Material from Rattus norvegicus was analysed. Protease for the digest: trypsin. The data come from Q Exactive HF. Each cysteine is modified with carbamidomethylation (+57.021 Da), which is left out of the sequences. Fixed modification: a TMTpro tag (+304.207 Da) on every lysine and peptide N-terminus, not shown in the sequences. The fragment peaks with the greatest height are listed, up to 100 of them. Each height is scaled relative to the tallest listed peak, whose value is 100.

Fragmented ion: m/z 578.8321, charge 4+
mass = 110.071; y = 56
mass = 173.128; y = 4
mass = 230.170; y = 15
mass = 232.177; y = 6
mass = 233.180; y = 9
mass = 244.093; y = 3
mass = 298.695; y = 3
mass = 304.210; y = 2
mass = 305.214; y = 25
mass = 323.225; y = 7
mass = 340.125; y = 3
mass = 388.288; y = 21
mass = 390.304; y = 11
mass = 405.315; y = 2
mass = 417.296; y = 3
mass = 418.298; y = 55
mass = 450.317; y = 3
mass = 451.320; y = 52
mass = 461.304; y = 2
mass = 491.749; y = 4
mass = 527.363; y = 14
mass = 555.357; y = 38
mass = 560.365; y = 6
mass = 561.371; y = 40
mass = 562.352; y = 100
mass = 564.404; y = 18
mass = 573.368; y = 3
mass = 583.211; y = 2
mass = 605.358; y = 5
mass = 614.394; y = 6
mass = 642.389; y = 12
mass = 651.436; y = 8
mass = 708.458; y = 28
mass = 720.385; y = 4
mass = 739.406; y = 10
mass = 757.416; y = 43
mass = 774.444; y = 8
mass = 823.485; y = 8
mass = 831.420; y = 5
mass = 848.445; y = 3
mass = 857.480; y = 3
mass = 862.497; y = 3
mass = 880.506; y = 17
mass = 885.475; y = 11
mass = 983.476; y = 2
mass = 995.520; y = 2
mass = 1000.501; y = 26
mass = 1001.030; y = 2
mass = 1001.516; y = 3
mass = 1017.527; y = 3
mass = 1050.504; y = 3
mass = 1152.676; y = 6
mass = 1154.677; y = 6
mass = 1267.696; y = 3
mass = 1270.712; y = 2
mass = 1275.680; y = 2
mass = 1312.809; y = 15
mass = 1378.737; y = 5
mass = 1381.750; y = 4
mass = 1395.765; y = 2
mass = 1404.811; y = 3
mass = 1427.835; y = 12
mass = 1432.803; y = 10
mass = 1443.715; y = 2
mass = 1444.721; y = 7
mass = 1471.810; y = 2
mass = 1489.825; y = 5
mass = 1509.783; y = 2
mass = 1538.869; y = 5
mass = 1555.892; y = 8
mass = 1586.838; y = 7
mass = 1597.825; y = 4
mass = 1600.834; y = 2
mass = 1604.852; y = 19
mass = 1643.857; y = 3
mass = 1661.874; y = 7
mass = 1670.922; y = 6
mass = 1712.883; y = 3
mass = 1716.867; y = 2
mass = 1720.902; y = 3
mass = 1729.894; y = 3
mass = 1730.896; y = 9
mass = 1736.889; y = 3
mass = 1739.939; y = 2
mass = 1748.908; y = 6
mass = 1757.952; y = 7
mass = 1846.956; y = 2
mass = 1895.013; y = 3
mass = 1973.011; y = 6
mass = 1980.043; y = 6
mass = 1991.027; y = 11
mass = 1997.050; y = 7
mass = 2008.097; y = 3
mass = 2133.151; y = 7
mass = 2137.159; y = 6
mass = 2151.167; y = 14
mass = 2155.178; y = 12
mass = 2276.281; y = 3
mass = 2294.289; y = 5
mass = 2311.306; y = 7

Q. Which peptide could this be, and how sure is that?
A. LHSDQDKGDGSLK, 99%

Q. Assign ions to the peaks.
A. 110.071 (imm(H)); 244.093 (int DQ); 305.214 (whole tag); 340.125 (int HSD); 390.304 (a1); 418.298 (b1); 451.320 (y1); 491.749 (b6-H2O²⁺); 527.363 (a2); 555.357 (b2); 564.404 (y2); 605.358 (int DKG); 614.394 (a3); 642.389 (b3); 651.436 (y3); 708.458 (y4); 720.385 (int DKGD); 739.406 (b4-H2O); 757.416 (b4); 823.485 (y5); 857.480 (a5); 862.497 (y6-H2O); 880.506 (y6); 885.475 (b5); 983.476 (b6-NH3); 1000.501 (b6); 1312.809 (y7); 1404.811 (a7); 1427.835 (y8); 1432.803 (b7); 1471.810 (b8-H2O); 1489.825 (b8); 1538.869 (y9-NH3); 1555.892 (y9); 1586.838 (b9-H2O); 1604.852 (b9); 1643.857 (b10-H2O); 1661.874 (b10); 1670.922 (y10); 1720.902 (a11); 1730.896 (b11-H2O); 1739.939 (y11-H2O); 1748.908 (b11); 1757.952 (y11); 1895.013 (y12)

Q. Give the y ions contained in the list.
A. y1, y2, y3, y4, y5, y6, y7, y8, y9, y10, y11 and y12.

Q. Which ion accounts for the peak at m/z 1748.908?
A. The peak at m/z 1748.908 comes from b11, that is, the first 11 residues (LHSDQDKGDGS), charge 1+.